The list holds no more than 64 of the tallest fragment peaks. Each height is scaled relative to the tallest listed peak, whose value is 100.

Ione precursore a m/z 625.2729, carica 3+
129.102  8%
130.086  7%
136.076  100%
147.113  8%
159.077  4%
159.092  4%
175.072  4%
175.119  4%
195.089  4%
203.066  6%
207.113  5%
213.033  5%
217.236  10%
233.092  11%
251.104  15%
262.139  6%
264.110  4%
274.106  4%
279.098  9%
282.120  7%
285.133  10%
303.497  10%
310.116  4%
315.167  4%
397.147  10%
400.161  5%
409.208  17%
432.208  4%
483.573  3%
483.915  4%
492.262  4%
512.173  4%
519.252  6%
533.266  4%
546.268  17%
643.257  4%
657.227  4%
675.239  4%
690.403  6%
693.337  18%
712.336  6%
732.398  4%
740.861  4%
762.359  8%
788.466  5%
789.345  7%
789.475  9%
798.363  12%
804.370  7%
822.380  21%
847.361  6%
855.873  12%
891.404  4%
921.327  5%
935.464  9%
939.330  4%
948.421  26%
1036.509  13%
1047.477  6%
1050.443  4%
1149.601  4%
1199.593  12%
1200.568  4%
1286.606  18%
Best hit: YDN(+0.98)GHSYTLEFHFDK - 98%
Theoretical neutral mass: 1872.7955 Da
Error: +0.7 ppm
Explained intensity: 63%
Bond coverage: 13 of 14
From protein: Nucleosome assembly protein NAP-1 (Nap1, Q24150)
Taxon: Drosophila melanogaster
Measured neutral mass: 1872.797 Da
Stretches of unproven order: N3-G4
Matched peaks: 147.113 y1 | 262.139 y2 | 409.208 y3 | 546.268 y4 | 693.337 y5 | 822.380 y6 | 935.464 y7 | 1036.509 y8 | 1286.606 y10 | 712.336 y11²⁺ | 798.363 y13²⁺ | 855.873 y14²⁺ | 279.098 b2 | 675.239 b6 | 129.102 y1-H2O | 130.086 y1-NH3 | 804.370 y6-H2O | 847.361 y14-NH3²⁺ | 657.227 b6-H2O | 251.104 a2 | 195.089 internal-GH | 264.110 internal-GHS-H2O | 282.120 internal-GHS | 285.133 internal-FH | 310.116 internal-N(+0.98)GH | 397.147 internal-N(+0.98)GHS | 400.161 internal-HFD | 136.076 Y immonium

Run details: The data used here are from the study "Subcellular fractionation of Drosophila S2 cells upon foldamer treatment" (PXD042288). The sample derives from Drosophila melanogaster. The sample: material: cultured cells; medium: Schneider's Drosophila medium; time: 48 h. The enzyme used for digestion was trypsin. Instrument: Q Exactive HF (fragmentation by HCD).